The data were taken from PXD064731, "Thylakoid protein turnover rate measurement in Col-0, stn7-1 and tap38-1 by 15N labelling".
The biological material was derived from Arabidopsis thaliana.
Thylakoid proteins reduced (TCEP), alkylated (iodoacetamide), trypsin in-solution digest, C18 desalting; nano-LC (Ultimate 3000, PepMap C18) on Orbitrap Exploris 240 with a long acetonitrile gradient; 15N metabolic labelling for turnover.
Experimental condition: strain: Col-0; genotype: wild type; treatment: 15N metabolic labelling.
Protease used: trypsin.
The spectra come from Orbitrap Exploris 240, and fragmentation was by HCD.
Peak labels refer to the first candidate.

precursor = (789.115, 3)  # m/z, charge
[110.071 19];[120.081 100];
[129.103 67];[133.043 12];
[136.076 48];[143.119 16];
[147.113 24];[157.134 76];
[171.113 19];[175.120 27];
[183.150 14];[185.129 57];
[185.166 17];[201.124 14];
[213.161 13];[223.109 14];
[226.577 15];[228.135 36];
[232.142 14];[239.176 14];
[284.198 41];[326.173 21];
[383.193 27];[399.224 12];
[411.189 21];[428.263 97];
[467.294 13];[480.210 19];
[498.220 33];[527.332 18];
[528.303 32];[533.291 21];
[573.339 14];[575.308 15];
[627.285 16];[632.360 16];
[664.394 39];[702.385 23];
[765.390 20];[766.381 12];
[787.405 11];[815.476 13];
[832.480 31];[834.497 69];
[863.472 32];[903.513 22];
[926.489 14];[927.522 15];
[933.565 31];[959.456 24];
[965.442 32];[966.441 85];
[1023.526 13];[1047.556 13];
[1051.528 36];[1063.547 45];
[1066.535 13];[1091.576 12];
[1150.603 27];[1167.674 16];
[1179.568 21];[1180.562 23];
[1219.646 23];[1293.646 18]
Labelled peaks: 147.113 (y1 +K) | 533.291 (y5) | 632.360 (y6 +V) | 832.480 (y8 +SL) | 903.513 (y9 +A) | 1063.547 (y10 +C[+57.0215]) | 1219.646 (y12 +GV) | 702.385 (y14^2 +LA) | 863.472 (y17^2 +PPQ) | 927.522 (y18^2 +K) | 185.129 (b2 +AL) | 284.198 (b3 +V) | 399.224 (b4 +D) | 834.497 (b8) | 129.103 (y1-18) | 157.134 (a2) | 228.135 (int(AGV)) | 133.043 (imm C(cam))
Candidate: ALVDLKPPQLAGVC[+57.0215]ASLVSEGIK
Chance of being right: 0.99
Monoisotopic mass: 2364.3087 Da